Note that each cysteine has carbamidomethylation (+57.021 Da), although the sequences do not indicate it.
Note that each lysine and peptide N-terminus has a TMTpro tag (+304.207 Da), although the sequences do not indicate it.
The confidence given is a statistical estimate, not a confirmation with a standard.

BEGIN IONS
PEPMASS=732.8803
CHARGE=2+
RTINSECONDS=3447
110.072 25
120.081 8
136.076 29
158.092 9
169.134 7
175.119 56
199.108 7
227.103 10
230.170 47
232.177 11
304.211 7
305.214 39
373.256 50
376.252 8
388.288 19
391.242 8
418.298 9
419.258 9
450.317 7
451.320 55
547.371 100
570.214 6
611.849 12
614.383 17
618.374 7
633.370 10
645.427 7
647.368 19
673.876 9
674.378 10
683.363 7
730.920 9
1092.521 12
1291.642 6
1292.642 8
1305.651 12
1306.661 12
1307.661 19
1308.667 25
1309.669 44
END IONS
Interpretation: NYTYMDVVR - 98%
Modified residues: only the fixed ones; Precursor error: +3.9 ppm; Bond coverage: 4 of 8; Order taken from the database: Y2-T3, Y4-D6
Peak identities: 136.076 [imm. Y] | 158.092 [y1-NH3] | 175.119 [y1] | 305.214 [cleaved tag] | 373.256 [y3] | 419.258 [b1] | 683.363 [b3]

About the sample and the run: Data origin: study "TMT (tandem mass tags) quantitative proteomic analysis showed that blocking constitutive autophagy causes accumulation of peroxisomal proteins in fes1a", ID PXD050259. Biological source: Arabidopsis thaliana. The sample: material: seedlings; medium: MS solid medium. Digestion protease: trypsin. Spectra were acquired by HCD fragmentation; the instrument was Q Exactive HF.